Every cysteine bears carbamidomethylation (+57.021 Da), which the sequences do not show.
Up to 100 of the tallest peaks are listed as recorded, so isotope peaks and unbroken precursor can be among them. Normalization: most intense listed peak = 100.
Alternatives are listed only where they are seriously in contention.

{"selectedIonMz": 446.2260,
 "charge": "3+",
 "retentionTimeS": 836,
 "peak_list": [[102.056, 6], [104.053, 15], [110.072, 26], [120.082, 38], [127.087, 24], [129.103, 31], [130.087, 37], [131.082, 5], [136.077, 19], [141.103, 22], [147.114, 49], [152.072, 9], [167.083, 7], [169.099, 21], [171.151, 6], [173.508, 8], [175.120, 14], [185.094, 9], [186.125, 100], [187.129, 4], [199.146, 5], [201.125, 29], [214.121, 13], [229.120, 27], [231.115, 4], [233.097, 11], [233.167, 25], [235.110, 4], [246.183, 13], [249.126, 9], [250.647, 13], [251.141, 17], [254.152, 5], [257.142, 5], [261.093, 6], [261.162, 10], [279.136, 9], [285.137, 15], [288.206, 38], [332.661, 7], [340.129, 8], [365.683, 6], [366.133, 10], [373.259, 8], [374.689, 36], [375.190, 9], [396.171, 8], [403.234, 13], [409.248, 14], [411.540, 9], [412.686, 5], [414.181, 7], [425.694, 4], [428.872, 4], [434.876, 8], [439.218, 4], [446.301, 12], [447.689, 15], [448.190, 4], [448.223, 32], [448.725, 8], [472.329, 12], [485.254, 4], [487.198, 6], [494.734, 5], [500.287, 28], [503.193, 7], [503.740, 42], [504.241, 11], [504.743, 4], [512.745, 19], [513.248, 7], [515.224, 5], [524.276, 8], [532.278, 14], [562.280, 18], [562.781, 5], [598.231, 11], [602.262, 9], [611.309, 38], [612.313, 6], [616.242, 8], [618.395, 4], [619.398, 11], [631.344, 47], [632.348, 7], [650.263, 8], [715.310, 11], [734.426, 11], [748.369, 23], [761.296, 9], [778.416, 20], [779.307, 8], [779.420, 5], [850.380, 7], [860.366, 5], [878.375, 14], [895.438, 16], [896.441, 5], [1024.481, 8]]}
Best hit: NVVEFHSDYVK
Reliability: 0.99
Modified residues: none
Mass error: +7.7 ppm
Intensity explained: 55%
Bond coverage: 9 of 10
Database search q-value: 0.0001
Species: Saccharomyces cerevisiae
Observed mass: 1335.656 Da
Order not shown by the fragments: N1-V2
Annotated peaks:
- 186.125: a2
- 147.114: y1
- 503.740: y8-H2O++
- 611.309: y5
- 120.082: immonium F
- 130.087: y1-NH3
- 374.689: y6++
- 448.223: y7++
- 129.103: y1-H2O
- 201.125: internal VE-CO
- 229.120: internal VE
- 110.072: immonium H
- 748.369: y6
- 136.077: immonium Y
- 512.745: y8++
- 562.280: y9++
- 895.438: y7
- 285.137: internal FH
- 409.248: y3
- 214.121: b2
- 246.183: y2
- 504.241: y8-H2O++ iso1
- 366.133: internal SDY
- 375.190: y9+++
- 396.171: internal EFH-H2O
- 448.725: y7++ iso1
- 340.129: internal HSD
- 524.276: y4
- 1024.481: y8
- 503.193: internal HSDY
- 513.248: internal VEFH
- 414.181: internal EFH
- 612.313: y5 iso1
- 102.056: immonium E
- 171.151: internal VV-CO
- 487.198: internal FHSD
- 365.683: y6-H2O++
- 199.146: internal VV
- 257.142: internal FH-CO
- 896.441: y7 iso1
- 562.781: y9++ iso1
- 504.743: y8-H2O++ iso2
- 187.129: a2 iso1
- 439.218: y7-H2O++

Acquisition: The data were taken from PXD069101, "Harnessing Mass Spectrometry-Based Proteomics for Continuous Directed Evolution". The material is from Saccharomyces cerevisiae. Sample conditions: method: nano C18 LC, Orbitrap Fusion DDA, label-free. Enzymatic digestion was performed using trypsin. Fragmentation used: HCD.